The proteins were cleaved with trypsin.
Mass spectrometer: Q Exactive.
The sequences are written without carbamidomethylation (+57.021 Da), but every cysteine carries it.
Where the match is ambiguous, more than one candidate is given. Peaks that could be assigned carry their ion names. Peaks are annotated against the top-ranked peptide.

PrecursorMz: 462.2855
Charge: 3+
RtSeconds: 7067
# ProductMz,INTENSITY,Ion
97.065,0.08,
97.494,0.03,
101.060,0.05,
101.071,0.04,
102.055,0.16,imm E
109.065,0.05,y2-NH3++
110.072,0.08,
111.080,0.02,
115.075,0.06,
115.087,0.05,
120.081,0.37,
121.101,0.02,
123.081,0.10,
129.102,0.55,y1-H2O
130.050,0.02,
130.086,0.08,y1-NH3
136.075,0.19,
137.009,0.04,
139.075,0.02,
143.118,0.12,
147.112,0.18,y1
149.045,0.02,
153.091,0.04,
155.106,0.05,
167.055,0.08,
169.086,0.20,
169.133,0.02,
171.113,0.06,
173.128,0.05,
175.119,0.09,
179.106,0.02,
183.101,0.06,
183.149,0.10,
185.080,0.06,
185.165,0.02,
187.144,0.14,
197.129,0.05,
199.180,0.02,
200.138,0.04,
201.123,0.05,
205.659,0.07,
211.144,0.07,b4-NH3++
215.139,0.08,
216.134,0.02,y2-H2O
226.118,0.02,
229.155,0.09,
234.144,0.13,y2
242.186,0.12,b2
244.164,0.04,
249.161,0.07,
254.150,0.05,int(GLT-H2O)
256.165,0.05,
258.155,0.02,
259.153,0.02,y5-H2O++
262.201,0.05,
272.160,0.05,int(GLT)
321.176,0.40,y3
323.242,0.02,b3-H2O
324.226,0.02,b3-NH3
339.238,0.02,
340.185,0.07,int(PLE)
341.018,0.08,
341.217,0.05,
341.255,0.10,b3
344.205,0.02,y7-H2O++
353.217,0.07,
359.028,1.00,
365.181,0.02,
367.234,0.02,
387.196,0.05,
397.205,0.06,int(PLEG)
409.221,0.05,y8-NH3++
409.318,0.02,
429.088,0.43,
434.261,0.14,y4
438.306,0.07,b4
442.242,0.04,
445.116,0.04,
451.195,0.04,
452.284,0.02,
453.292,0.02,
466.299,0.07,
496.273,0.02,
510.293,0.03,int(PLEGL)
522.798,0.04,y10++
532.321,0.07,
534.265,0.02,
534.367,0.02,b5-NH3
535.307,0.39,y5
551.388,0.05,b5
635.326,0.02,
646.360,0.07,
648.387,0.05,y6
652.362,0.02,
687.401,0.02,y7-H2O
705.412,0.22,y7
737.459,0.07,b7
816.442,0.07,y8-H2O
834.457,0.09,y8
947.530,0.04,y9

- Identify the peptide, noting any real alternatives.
  LKVPLEGLTISSK
Confidence in the match: 99%